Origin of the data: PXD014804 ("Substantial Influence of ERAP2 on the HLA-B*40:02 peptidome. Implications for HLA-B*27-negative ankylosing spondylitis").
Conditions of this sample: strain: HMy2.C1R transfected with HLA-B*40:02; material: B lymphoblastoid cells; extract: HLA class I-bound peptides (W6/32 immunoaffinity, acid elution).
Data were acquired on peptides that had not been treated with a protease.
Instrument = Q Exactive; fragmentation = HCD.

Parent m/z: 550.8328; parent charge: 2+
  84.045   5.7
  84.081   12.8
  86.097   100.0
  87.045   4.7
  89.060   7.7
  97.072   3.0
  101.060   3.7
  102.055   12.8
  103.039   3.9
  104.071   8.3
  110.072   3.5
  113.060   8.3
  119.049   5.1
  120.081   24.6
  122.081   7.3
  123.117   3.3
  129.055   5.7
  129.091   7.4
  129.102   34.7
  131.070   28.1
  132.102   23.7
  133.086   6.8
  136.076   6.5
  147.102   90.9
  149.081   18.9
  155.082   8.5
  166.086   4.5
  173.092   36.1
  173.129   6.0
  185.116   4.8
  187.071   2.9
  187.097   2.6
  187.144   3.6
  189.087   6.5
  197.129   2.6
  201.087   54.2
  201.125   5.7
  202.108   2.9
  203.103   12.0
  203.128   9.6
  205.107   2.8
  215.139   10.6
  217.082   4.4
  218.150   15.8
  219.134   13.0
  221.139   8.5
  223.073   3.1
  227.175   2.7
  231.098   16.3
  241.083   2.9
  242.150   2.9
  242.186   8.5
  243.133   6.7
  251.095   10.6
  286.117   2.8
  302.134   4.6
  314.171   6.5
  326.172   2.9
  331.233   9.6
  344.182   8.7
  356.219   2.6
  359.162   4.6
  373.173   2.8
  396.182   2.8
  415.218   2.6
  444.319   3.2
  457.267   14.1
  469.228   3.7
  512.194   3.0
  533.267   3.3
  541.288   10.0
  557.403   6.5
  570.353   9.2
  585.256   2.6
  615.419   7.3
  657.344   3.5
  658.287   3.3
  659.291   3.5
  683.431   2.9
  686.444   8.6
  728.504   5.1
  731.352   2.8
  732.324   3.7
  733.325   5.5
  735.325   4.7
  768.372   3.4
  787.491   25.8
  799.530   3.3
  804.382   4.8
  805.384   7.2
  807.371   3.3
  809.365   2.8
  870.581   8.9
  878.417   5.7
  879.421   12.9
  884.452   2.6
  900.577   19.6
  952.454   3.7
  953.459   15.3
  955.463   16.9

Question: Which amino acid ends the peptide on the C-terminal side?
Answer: Alanine [A].

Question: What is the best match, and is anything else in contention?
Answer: AEITELILKA
Confidence: 0.99

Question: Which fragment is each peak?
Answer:
  218.150 y(2)
  331.233 y(3)
  444.319 y(4)
  557.403 y(5)
  686.444 y(6)
  787.491 y(7)
  900.577 y(8)
  201.087 b(2)
  314.171 b(3)
  415.218 b(4)
  657.344 b(6)
  201.125 y(2)-NH3
  173.092 a(2)
  326.172 internal EIT-H2O
  344.182 internal EIT
  356.219 internal ELI
  457.267 internal ITEL
  84.045 immonium E-H2O
  84.081 immonium K-NH3
  86.097 immonium L/I
  102.055 immonium E

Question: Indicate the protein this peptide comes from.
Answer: Exosome complex component RRP45 (EXOSC9, Q06265), residues 259 to 268.

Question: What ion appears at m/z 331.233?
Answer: The peak at m/z 331.233 is the ion y(3), which here means the last 3 residues (LKA), charge 1+.